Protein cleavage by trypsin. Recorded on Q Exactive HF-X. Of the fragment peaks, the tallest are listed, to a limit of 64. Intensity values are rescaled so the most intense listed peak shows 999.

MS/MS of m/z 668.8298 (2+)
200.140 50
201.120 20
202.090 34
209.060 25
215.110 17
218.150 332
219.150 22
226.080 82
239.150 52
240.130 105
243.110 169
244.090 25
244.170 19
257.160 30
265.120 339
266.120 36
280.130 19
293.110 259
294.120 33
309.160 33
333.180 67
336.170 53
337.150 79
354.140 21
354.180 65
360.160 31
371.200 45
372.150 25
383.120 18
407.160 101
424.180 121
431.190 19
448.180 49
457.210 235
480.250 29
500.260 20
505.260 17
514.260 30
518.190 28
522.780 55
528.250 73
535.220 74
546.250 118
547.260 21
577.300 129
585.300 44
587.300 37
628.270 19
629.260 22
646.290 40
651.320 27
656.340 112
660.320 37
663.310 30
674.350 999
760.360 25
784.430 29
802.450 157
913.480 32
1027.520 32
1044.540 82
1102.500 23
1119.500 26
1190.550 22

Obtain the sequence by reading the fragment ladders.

Precursor (2+) at m/z 668.8298: neutral mass 1335.645 Da.

Reading from the C-terminal end, the y series starts at water plus a proton (19.018):
y2 218.150: +199.132 = a gap, perhaps A + K
y3 333.180: +115.030 = D
y4 480.250: +147.070 = F
y5 577.300: +97.050 = P
y6 674.350: +97.050 = P
y7 802.450: +128.100 = K
y9 1044.540: +242.090 = a gap, perhaps N + Q
What is left from the last y ion to MH+: 292.11 = a gap, perhaps E + Y

The b ladder begins at 1.007 (a proton) and is read from the N-terminus:
b2 293.110: +292.103 = a gap, perhaps E + Y
b3 407.160: +114.050 = N
b4 535.220: +128.060 = Q
b5 663.310: +128.090 = K
b6 760.360: +97.050 = P
b ion 1119.500: +359.140 = an unresolved gap
b ion 1190.550: +71.050 = A
What remains between the final b ion and the whole peptide (MH+, less water)? 128.09 = K

Combined: {292.103}NQKPPFDAK. These steps give only the mass of each gap.

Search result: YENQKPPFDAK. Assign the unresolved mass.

292.103 Da is YE, whose residues add up to 292.106.
The whole peptide comes to 1335.646 Da, against 1335.645 measured.

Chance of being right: 99%
Ions assigned: 218.150 -> y2+, 333.180 -> y3+, 480.250 -> y4+, 577.300 -> y5+, 674.350 -> y6+, 802.450 -> y7+, 1044.540 -> y9+, 522.780 -> y9++, 587.300 -> y10++, 293.110 -> b2+, 407.160 -> b3+, 535.220 -> b4+, 663.310 -> b5+, 760.360 -> b6+, 1119.500 -> b9+, 1190.550 -> b10+, 200.140 -> y2-H2O+, 201.120 -> y2-NH3+, 656.340 -> y6-H2O+, 784.430 -> y7-H2O+, 913.480 -> y8-NH3+, 1027.520 -> y9-NH3+, 514.260 -> y9-NH3++, 518.190 -> b4-NH3+, 646.290 -> b5-NH3+, 1102.500 -> b9-NH3+, 265.120 -> a2+, 660.320 -> precursor-NH3++, 243.110 -> NQ internal, 257.160 -> QK internal, 354.140 -> ENQ-H2O internal, 372.150 -> ENQ internal, 431.190 -> PFDA internal, 457.210 -> PPFD internal, 528.250 -> PPFDA internal